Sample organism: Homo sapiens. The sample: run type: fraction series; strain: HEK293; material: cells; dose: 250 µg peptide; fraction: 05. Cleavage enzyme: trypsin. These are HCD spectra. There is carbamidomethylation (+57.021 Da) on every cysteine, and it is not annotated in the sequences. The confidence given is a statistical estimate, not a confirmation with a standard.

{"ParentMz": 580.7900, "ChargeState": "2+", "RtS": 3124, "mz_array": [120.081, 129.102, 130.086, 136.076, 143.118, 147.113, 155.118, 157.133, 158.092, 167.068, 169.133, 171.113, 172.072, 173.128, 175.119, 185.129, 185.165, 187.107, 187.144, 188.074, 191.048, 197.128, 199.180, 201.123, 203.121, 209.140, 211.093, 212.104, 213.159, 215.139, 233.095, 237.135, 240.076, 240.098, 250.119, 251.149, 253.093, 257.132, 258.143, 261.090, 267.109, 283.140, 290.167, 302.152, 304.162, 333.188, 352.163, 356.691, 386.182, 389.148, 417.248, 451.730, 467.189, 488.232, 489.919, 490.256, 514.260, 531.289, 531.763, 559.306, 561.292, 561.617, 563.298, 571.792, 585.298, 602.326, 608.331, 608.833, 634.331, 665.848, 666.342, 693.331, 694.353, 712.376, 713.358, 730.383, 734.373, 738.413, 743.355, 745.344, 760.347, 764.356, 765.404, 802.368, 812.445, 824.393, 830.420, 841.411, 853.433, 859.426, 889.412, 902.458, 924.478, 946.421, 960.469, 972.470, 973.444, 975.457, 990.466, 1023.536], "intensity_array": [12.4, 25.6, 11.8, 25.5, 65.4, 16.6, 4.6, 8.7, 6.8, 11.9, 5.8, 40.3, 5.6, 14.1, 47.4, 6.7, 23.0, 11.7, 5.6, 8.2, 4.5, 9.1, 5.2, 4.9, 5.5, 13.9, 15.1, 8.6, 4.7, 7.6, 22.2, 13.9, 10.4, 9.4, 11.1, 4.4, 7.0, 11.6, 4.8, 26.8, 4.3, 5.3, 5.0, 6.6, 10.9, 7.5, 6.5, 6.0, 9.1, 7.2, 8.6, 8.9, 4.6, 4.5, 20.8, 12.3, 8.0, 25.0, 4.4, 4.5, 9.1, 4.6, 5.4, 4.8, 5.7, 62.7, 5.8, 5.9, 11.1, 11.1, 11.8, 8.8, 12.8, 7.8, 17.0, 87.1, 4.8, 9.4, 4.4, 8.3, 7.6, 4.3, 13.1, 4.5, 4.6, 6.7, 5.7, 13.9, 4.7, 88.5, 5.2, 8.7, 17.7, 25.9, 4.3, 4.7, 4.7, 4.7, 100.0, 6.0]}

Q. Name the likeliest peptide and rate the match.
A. AVMEQANLQ(+0.98)R, almost certain

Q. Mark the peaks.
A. y8 990.466, y7 859.426, y6 730.383, a2 143.118, y5 602.326, y1 175.119, b2 171.113, internal ME 261.090, y4 531.289, internal ME-CO 233.095, y6-NH3 713.358, y7-H2O 841.411, y2 304.162, y3 417.248, y4-NH3 514.260, internal MEQ 389.148, y1-NH3 158.092, b3 302.152, y5-NH3 585.298, y8-NH3 973.444

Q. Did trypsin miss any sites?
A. It has none.